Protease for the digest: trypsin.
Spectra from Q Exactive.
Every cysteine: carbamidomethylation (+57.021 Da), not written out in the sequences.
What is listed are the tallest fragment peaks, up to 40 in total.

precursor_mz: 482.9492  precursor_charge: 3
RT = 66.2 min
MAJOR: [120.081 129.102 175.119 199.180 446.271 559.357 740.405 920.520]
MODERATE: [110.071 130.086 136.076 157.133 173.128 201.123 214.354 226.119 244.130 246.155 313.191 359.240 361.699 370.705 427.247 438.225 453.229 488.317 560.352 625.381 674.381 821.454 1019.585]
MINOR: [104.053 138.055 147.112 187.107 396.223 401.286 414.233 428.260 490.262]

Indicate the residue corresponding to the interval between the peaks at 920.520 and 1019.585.
The observed gap, 99.065, agrees with the residue mass of valine (V), 99.068.

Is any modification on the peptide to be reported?
No, none.

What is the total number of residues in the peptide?
13 residues in total.

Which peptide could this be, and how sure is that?
IADKVVFDLSLAR
Posterior probability: 99%

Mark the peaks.
y1 175.119, y2 246.155, y3 359.240, y4 446.271, y5 559.357, y6 674.381, y7 821.454, y8 920.520, y9 1019.585, y4-H2O 428.260, a2 157.133, LS-CO internal 173.128, LS internal 201.123, DK internal 244.130, ADKV internal 414.233, Imm-F 120.081

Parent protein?
histidine--tRNA ligase (DPMN_108081, A0A9D4K8E4), residues 314 to 326.

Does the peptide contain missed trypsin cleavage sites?
Yes: after K4 (1 in all).

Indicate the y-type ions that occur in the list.
y1, y2, y3, y4, y5, y6, y7, y8 and y9.

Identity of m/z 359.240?
m/z 359.240 is due to y3, that is, the last 3 residues (LAR), charge 1+.